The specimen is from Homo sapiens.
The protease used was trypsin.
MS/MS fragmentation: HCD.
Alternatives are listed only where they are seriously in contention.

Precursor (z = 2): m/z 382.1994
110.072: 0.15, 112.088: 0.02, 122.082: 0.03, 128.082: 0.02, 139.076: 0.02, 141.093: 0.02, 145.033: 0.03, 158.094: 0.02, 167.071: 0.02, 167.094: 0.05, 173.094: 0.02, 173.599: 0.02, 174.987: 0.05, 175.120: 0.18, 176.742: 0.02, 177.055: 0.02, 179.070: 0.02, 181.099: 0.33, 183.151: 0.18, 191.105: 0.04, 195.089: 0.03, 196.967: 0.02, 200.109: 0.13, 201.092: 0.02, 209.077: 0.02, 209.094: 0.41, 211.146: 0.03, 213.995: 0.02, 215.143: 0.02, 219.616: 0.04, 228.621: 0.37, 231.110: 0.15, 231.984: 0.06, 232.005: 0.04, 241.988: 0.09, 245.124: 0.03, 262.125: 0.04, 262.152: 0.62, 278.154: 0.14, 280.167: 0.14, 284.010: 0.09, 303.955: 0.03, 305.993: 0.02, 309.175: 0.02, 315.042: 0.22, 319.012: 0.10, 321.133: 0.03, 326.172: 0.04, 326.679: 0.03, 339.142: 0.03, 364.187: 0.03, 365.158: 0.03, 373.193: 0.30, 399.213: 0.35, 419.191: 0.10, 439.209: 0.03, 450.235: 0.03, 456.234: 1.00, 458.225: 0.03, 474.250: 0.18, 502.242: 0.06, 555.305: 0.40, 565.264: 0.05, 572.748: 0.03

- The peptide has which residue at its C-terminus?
  R, that is, arginine.

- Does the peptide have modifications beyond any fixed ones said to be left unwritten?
  Yes; cyclisation to pyroglutamate on the N-terminus.

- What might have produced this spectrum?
  [Gln->pyro-Glu]-QPVGHSR
ID confidence: 99%

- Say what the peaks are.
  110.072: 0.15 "immonium H", 112.088: 0.02 "immonium R-NH3", 122.082: 0.03 "unknown", 128.082: 0.02 "unknown", 139.076: 0.02 "unknown", 141.093: 0.02 "unknown", 145.033: 0.03 "unknown", 158.094: 0.02 "y1-NH3", 167.071: 0.02 "unknown", 167.094: 0.05 "int(GH-CO)", 173.094: 0.02 "unknown", 173.599: 0.02 "unknown", 174.987: 0.05 "unknown", 175.120: 0.18 "y1", 176.742: 0.02 "unknown", 177.055: 0.02 "unknown", 179.070: 0.02 "unknown", 181.099: 0.33 "a2", 183.151: 0.18 "unknown", 191.105: 0.04 "unknown", 195.089: 0.03 "int(GH)", 196.967: 0.02 "unknown", 200.109: 0.13 "unknown", 201.092: 0.02 "unknown", 209.077: 0.02 "unknown", 209.094: 0.41 "b2", 211.146: 0.03 "unknown", 213.995: 0.02 "unknown", 215.143: 0.02 "unknown", 219.616: 0.04 "y4-H2O^2+", 228.621: 0.37 "y4^2+", 231.110: 0.15 "unknown", 231.984: 0.06 "unknown", 232.005: 0.04 "unknown", 241.988: 0.09 "unknown", 245.124: 0.03 "y2-NH3", 262.125: 0.04 "unknown", 262.152: 0.62 "y2", 278.154: 0.14 "y5^2+", 280.167: 0.14 "a3", 284.010: 0.09 "unknown", 303.955: 0.03 "unknown", 305.993: 0.02 "unknown", 309.175: 0.02 "unknown", 315.042: 0.22 "unknown", 319.012: 0.10 "unknown", 321.133: 0.03 "unknown", 326.172: 0.04 "unknown", 326.679: 0.03 "y6^2+", 339.142: 0.03 "unknown", 364.187: 0.03 "unknown", 365.158: 0.03 "unknown", 373.193: 0.30 "parent-H2O^2+", 399.213: 0.35 "y3", 419.191: 0.10 "unknown", 439.209: 0.03 "y4-NH3", 450.235: 0.03 "unknown", 456.234: 1.00 "y4", 458.225: 0.03 "unknown", 474.250: 0.18 "a5", 502.242: 0.06 "b5", 555.305: 0.40 "y5", 565.264: 0.05 "unknown", 572.748: 0.03 "unknown"

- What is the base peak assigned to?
  The signal at m/z 456.234 corresponds to y4, namely the last 4 residues (GHSR), charge 1+.

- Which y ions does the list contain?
  y1, y2, y3, y4, y5 and y6.